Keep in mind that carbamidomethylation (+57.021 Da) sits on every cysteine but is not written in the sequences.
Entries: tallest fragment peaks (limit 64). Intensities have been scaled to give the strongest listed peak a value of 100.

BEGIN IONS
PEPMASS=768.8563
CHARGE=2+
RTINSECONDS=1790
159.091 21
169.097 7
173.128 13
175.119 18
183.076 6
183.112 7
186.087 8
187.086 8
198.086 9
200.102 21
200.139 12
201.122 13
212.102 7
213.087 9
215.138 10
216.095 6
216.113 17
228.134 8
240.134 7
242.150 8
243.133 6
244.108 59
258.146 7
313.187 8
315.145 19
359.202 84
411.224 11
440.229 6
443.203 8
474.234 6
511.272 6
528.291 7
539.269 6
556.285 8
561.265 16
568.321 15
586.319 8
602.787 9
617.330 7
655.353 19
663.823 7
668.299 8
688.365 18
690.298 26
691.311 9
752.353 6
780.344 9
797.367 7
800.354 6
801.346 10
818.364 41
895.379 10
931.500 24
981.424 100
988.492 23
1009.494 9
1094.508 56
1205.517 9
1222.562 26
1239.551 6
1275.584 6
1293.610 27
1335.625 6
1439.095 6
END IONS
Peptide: GWAQLYQESDPSR [0.99]
Modified residues: none; Formula: C67H97N19O23; Precursor error: -1.6 ppm; Intensity explained: 63%; Bonds covered: 11 of 12
Peak identities: y1 (175.119), y3 (359.202), y4 (474.234), y5 (561.265), y6 (690.298), y7 (818.364), y8 (981.424), y9 (1094.508), y10 (1222.562), y11 (1293.610), b2 (244.108), b3 (315.145), b4 (443.203), b5 (556.285), b11 (1275.584), y7-H2O (800.354), y7-NH3 (801.346), y10-H2O++ (602.787), b5-NH3 (539.269), a2 (216.113), a5 (528.291), int. AQ (200.102), int. DP (213.087), int. QL (242.150), int. AQL (313.187), imm(W) (159.091)

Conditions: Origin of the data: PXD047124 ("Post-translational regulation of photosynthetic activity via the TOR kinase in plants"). Origin (species): Nicotiana benthamiana. Agroinfiltrated leaves; biotin-labelled proteins enriched on streptavidin beads, or GFP-fusions immunoprecipitated with anti-GFP nanobody beads; on-bead or S-trap trypsin digestion; C18 nanoLC, Q Exactive Plus positive mode, top-10 DDA. Sample details: material: leaf; treatment: biotin labelling; time: 30 min; extract: streptavidin enrichment of biotinylated proteins. The peptides come from proteins digested with trypsin. Fragmentation type: HCD.